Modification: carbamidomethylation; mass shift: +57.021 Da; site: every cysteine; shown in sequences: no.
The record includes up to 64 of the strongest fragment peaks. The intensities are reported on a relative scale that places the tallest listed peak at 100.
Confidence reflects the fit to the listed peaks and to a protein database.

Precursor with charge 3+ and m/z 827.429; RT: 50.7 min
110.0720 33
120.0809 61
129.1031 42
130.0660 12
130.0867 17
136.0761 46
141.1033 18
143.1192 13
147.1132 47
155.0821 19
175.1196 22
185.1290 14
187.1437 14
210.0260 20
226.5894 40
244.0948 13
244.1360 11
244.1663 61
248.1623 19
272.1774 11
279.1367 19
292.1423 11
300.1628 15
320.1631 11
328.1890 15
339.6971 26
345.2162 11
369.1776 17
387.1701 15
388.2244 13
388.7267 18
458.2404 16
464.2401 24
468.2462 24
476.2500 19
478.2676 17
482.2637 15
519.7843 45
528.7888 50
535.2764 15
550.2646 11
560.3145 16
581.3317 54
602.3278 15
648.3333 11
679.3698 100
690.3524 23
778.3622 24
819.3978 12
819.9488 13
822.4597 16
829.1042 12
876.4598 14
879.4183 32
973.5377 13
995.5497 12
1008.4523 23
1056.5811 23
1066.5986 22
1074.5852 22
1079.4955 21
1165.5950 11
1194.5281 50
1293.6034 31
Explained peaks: 129.1031 [y1-H2O] | 130.0867 [y1-NH3] | 147.1132 [y1] | 248.1623 [y2] | 328.1890 [int. IVD] | 369.1776 [int. PAEA] | 464.2401 [y4] | 468.2462 [int. PAEAV] | 482.2637 [b5] | 535.2764 [y5] | 581.3317 [b6] | 778.3622 [y7] | 879.4183 [y8] | 973.5377 [b10] | 1008.4523 [y9] | 1056.5811 [b11-H2O] | 1074.5852 [b11] | 1079.4955 [y10] | 1194.5281 [y11] | 1293.6034 [y12]
Ranking:
1) IPAEAVPPPTTIVDAETNEASETK [90%]
Mods: none
Chemical formula: C107H174N26O41
Theoretical neutral mass: 2479.2330 Da
Explained intensity: 35%
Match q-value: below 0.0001
Order not fixed by the main ion series: I1-A5, P7-T10, N18-E19, S21-E22

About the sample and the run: Sample species: Arabidopsis thaliana. The proteins had been digested by trypsin. Acquired on Orbitrap Exploris 240 with HCD.